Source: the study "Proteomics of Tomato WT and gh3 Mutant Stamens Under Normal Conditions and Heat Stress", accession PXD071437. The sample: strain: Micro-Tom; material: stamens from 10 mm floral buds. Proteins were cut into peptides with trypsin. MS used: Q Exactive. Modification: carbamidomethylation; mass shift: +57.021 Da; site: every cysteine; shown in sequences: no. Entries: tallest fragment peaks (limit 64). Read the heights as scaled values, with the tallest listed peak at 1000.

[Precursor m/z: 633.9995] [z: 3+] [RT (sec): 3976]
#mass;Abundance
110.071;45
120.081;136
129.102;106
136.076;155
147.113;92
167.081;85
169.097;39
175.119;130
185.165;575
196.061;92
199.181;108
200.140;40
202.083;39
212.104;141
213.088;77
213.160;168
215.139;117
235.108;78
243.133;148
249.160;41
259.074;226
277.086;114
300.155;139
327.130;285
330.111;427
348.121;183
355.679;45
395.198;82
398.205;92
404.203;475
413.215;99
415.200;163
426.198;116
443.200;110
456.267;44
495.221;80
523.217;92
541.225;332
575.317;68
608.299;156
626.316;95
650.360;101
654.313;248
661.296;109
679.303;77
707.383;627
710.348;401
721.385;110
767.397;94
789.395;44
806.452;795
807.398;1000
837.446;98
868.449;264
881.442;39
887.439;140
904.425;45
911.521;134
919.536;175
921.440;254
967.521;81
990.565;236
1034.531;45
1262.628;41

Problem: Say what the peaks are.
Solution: 147.113: y(1) +K, 413.215: y(3) +HE, 710.348: y(6) +PAE, 355.679: y(6)++, 807.398: y(7) +P, 404.203: y(7)++, 921.440: y(8) +N, 1034.531: y(9) +L, 1262.628: y(11) +DL, 213.160: b(2) +VL, 129.102: y(1)-H2O, 395.198: y(3)-H2O, 789.395: y(7)-H2O, 904.425: y(8)-NH3, 185.165: a(2), 327.130: internal PND, 426.198: internal PNDV, 541.225: internal PNDVD, 654.313: internal PNDVDL, 661.296: internal PPAEHE, 110.071: immonium H

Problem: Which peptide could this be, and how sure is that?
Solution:
1) VLPNDVDLLNPPAEHEK - 0.99

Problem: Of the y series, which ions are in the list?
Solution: y1, y3, y6, y7, y8, y9 and y11.

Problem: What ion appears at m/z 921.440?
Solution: m/z 921.440 is due to y(8), that is, the last 8 residues (NPPAEHEK), charge 1+.